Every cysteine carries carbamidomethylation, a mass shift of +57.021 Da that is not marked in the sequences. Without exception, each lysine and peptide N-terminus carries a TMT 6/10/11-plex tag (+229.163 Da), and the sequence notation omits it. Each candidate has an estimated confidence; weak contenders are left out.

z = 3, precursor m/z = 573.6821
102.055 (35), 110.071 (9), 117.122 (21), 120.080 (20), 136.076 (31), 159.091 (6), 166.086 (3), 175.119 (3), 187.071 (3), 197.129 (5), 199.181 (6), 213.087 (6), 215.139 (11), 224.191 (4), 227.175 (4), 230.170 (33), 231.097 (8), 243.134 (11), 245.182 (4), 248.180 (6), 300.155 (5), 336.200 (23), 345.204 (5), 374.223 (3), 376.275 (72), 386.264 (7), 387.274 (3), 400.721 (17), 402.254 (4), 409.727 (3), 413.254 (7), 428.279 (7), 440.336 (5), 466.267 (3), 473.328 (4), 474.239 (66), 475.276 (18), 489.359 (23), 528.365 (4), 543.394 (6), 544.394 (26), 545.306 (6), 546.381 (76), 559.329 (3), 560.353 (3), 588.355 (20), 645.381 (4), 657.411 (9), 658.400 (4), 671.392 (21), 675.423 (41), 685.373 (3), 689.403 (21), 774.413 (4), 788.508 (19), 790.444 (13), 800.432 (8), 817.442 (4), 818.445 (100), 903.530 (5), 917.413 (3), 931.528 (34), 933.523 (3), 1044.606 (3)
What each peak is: 376.275 y1+, 489.359 y2+, 245.182 y2++, 546.381 y3+, 675.423 y4+, 788.508 y5+, 374.223 b2+, 475.276 b3+, 588.355 b4+, 689.403 b5+, 818.445 b6+, 931.528 b7+, 1044.606 b8+, 657.411 y4-H2O+, 658.400 y4-NH3+, 671.392 b5-H2O+, 800.432 b6-H2O+, 790.444 a6+, 903.530 a7+, 187.071 internal EG, 197.129 internal TL-H2O, 199.181 internal IL-CO, 213.087 internal TE-H2O, 215.139 internal TL, 227.175 internal IL, 231.097 internal TE, 243.134 internal EI, 300.155 internal LEG, 102.055 immonium E, 230.170 whole tag
Putative peptide: GSTLTEILEGLK (confidence 0.99)
PTMs: only the fixed ones
Chemical formula: C71[13C]8H137N15[15N]2O24
Matched intensity: 66%
Precursor neutral mass: 1718.024 Da

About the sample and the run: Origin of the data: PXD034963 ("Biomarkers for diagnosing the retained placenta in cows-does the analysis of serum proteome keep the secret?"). Taxonomy: Bos taurus. Experimental condition: material: serum; time: 12-24 h after calving; mixed groups: retained placenta and physiologic puerperium samples plus pooled internal standard. Protease: trypsin. What were the spectra measured on? Q Exactive.